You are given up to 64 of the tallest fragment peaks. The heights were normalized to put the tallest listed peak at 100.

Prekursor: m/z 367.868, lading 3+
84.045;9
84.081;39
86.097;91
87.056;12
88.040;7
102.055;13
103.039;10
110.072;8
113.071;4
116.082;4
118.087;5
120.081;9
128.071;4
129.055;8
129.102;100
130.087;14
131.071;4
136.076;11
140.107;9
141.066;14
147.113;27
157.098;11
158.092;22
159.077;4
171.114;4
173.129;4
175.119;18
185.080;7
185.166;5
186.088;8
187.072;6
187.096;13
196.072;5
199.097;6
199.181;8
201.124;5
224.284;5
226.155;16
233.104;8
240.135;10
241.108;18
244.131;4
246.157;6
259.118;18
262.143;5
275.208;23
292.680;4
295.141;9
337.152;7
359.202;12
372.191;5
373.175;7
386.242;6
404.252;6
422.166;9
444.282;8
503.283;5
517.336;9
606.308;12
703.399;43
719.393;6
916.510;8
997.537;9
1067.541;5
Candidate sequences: {"NAGGVGELEKK": "firm, 99%"}
PTMs: none
Calculated mass: 1100.5826 Da
Intensity explained: 53%
Bonds covered: 6 of 10
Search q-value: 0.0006
Protein match: V-type proton ATPase subunit G (VMA10, P48836)
Species: Saccharomyces cerevisiae
Order not shown by the fragments: N1-A2, G3-V5, G6-E7
Matched peaks: 84.05: Imm-E-H2O, 84.08: Imm-K-NH3, 86.10: Imm-L/I, 87.06: a1, 102.06: Imm-E, 129.10: y1-H2O, 130.09: y1-NH3, 147.11: y1, 158.09: a2, 186.09: b2, 275.21: y2, 386.24: y3-H2O, 404.25: y3, 517.34: y4, 703.40: y6, 916.51: y9

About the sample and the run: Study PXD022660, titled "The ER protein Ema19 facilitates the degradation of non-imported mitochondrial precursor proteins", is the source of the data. Species listed for the study: Chlamydomonas reinhardtii and Saccharomyces cerevisiae. Sample conditions: material: cell lysate; medium: full medium with 2% glucose; extract: GFP-Trap co-immunoprecipitation, on-bead tryptic digest. Digestion protease: trypsin. Recorded on Q Exactive HF. Fragment peaks have been charge-reduced to 1+ wherever their charge could be determined.